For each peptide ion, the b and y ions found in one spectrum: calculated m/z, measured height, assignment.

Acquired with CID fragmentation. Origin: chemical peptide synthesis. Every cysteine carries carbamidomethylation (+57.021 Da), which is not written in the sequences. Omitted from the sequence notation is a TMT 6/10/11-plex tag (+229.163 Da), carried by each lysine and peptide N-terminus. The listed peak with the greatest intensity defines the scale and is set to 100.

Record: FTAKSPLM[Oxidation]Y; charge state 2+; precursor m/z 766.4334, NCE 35
```
329.1166, 6% "y2"
377.2386, 12% "b1"
453.7943, 15% "b4^2"
478.2863, 10% "b2"
497.3103, 22% "b5^2"
539.2534, 15% "y4"
545.8367, 2% "b6^2"
549.3234, 10% "b3"
578.3177, 2% "y8^2"
602.3787, 100% "b7^2"
626.2854, 9% "y5"
675.8964, 93% "b8^2"
906.5813, 21% "b4"
983.5433, 8% "y6"
993.6133, 29% "b5"
1054.5804, 12% "y7"
1155.6282, 16% "y8"
1203.7501, 7% "b7"
```

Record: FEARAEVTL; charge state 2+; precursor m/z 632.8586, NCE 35
```
233.1496, 10% "y2"
367.2133, 24% "b4^2"
377.2386, 10% "b1"
402.7319, 11% "b5^2"
461.2606, 1% "y4"
467.2532, 95% "b6^2"
506.2812, 64% "b2"
516.7874, 39% "b7^2"
532.2977, 2% "y5"
567.3113, 64% "b8^2"
577.3184, 100% "b3"
688.3988, 4% "y6"
733.4194, 3% "b4"
759.4359, 68% "y7"
804.4565, 1% "b5"
888.4785, 18% "y8"
933.4991, 8% "b6"
1032.5675, 10% "b7"
1133.6152, 2% "b8"
```

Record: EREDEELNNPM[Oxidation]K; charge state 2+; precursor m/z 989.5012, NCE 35
```
620.3639, 17% "y3"
759.3834, 100% "b4"
810.3984, 17% "y11^2"
888.4260, 17% "b5"
1017.4686, 17% "b6"
1219.6190, 50% "y8"
1244.5956, 17% "b8"
1358.6385, 50% "b9"
```

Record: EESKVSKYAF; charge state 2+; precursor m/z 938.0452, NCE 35
```
359.2128, 7% "b1"
400.1867, 7% "y3"
488.2554, 12% "b2"
516.3105, 2% "b5^2"
559.8265, 2% "b6^2"
575.2874, 4% "b3"
650.9051, 4% "y7^2"
694.4211, 28% "y8^2"
738.4554, 79% "b7^2"
757.4446, 12% "y4"
758.9424, 32% "y9^2"
819.9871, 98% "b8^2"
844.4766, 28% "y5"
855.5057, 100% "b9^2"
943.5450, 7% "y6"
1031.6138, 21% "b5"
1118.6458, 8% "b6"
1300.8030, 6% "y7"
1387.8350, 14% "y8"
1516.8776, 7% "y9"
```

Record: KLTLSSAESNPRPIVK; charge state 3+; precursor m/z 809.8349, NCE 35
```
343.2441, 6% "y4^2"
376.2757, 39% "y1"
401.2836, 3% "b3^2"
469.8211, 36% "y6^2"
475.3441, 15% "y2"
501.3416, 6% "b5^2"
526.8425, 6% "y7^2"
544.8576, 12% "b6^2"
570.3585, 100% "y8^2"
580.3762, 9% "b7^2"
587.4281, 30% "b1"
588.4282, 15% "y3"
634.8798, 9% "y9^2"
644.8975, 24% "b8^2"
670.3984, 9% "y10^2"
685.4810, 91% "y4"
688.4135, 18% "b9^2"
700.5121, 15% "b2"
713.9144, 30% "y11^2"
745.4349, 52% "b10^2"
757.4304, 58% "y12^2"
793.9614, 39% "b11^2"
801.5599, 52% "b3"
841.5821, 6% "y5"
864.4963, 36% "y14^2"
872.0119, 15% "b12^2"
914.6439, 9% "b4"
920.5383, 3% "b13^2"
921.0383, 100% "y15^2"
938.6348, 15% "y6"
977.0803, 12% "b14^2"
1001.6760, 12% "b5"
1026.6145, 33% "b15^2"
1052.6777, 6% "y7"
1139.7098, 6% "y8"
1159.7451, 6% "b7"
1268.7524, 3% "y9"
1288.7877, 42% "b8"
1375.8197, 6% "b9"
1489.8627, 24% "b10"
1513.8535, 6% "y12"
```

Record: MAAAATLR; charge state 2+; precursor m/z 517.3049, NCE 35
```
175.1190, 55% "y1"
230.6475, 62% "y4^2"
288.2030, 9% "y2"
301.6847, 2% "y6^2"
361.2107, 43% "b1"
389.2507, 7% "y3"
432.2478, 31% "b2"
460.2878, 46% "y4"
503.2849, 46% "b3"
531.3250, 13% "y5"
574.3220, 84% "b4"
602.3621, 35% "y6"
645.3591, 76% "b5"
673.3992, 93% "y7"
746.4068, 100% "b6"
859.4909, 43% "b7"
```

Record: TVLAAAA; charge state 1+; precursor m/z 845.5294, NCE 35
```
303.1663, 1% "y4"
331.2179, 6% "b1"
430.2863, 17% "b2"
515.3188, 4% "y6"
543.3704, 32% "b3"
614.4075, 56% "b4"
685.4446, 79% "b5"
756.4817, 100% "b6"
```

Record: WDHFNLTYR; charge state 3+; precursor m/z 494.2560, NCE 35
```
175.1190, 5% "y1"
276.6606, 2% "y4^2"
333.6821, 3% "y5^2"
334.6713, 82% "b3^2"
338.1823, 9% "y2"
407.2163, 11% "y6^2"
408.2055, 30% "b4^2"
416.2495, 3% "b1"
439.2299, 38% "y3"
465.2270, 71% "b5^2"
475.7458, 20% "y7^2"
521.7690, 9% "b6^2"
531.2765, 35% "b2"
552.3140, 46% "y4"
572.2928, 2% "b7^2"
653.8245, 3% "b8^2"
666.3569, 100% "y5"
668.3354, 70% "b3"
813.4254, 31% "y6"
815.4038, 3% "b4"
```

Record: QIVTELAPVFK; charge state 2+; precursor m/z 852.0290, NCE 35
```
358.2288, 20% "b1"
376.2757, 12% "y1"
471.3128, 25% "b2"
523.3442, 19% "y2"
570.3813, 26% "b3"
622.4125, 2% "y3"
671.4290, 16% "b4"
719.4653, 100% "y4"
790.5024, 44% "y5"
800.4716, 42% "b5"
903.5865, 25% "y6"
913.5556, 50% "b6"
984.5927, 74% "b7"
1032.6292, 13% "y7"
1081.6455, 2% "b8"
1133.6768, 36% "y8"
1180.7139, 6% "b9"
1232.7452, 23% "y9"
1327.7823, 4% "b10"
1345.8292, 12% "y10"
```

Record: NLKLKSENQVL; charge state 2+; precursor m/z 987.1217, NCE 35
```
344.2131, 3% "b1"
457.2972, 3% "b2"
642.9521, 24% "b5^2"
686.4682, 10% "b6^2"
750.9895, 28% "b7^2"
758.9768, 3% "y9^2"
808.0109, 31% "b8^2"
814.5551, 15% "b3"
815.5188, 11% "y10^2"
872.0402, 100% "b9^2"
921.5745, 76% "b10^2"
927.6392, 9% "b4"
1046.6044, 11% "y7"
1159.6884, 11% "y8"
1284.8971, 6% "b5"
1371.9291, 1% "b6"
1500.9717, 2% "b7"
1516.9463, 5% "y9"
1615.0146, 1% "b8"
1630.0304, 3% "y10"
```

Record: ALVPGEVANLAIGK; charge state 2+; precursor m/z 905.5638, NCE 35
```
301.2073, 14% "b1"
376.2757, 4% "y1"
414.2914, 40% "b2"
433.2972, 11% "y2"
513.3598, 54% "b3"
546.3813, 8% "y3"
617.4184, 11% "y4"
649.3875, 2% "y11^2"
667.4340, 1% "b5"
698.9217, 1% "y12^2"
730.5024, 4% "y5"
796.4766, 8% "b6"
844.5453, 7% "y6"
895.5450, 1% "b7"
915.5825, 6% "y7"
966.5822, 3% "b8"
1014.6509, 8% "y8"
1080.6251, 4% "b9"
1143.6935, 2% "y9"
1193.7091, 5% "b10"
1200.7150, 4% "y10"
1264.7462, 6% "b11"
1297.7677, 100% "y11"
1377.8303, 5% "b12"
1396.8362, 8% "y12"
1434.8518, 2% "b13"
1509.9202, 3% "y13"
```